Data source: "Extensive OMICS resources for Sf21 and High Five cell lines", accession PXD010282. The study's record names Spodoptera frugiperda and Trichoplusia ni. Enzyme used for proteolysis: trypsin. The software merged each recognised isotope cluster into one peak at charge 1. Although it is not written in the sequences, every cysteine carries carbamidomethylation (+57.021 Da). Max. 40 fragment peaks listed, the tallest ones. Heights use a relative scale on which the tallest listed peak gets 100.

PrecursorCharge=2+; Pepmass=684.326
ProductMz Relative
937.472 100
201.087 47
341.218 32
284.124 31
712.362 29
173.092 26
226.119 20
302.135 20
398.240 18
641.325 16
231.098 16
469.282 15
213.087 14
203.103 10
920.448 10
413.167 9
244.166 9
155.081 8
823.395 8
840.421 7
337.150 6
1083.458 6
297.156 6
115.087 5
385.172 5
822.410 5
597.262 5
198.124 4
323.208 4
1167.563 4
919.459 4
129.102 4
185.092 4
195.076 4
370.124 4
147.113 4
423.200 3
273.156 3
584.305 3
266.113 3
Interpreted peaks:
129.102 → y1-H2O
147.113 → y1
155.081 → int GP
173.092 → a2
198.124 → int PQ-CO
201.087 → b2
203.103 → int ET-CO
213.087 → int ET-H2O
226.119 → int PQ
231.098 → int ET
244.166 → y2
284.124 → b3-H2O
297.156 → int PQA
302.135 → b3
323.208 → y3-H2O
341.218 → y3
398.240 → y4
413.167 → b4-H2O
584.305 → y6
641.325 → y7
712.362 → y8
822.410 → y9-H2O
823.395 → y9-NH3
840.421 → y9
919.459 → y10-H2O
920.448 → y10-NH3
937.472 → y10
1167.563 → y12
Leading candidate: AETEPQAGDAGPPK (very high, 99%)
Modified residues: none | Monoisotopic mass: 1366.6365 Da | Backbone bonds with an ion: 11 of 13 | Order not shown by the fragments: A1-E2, D9-A10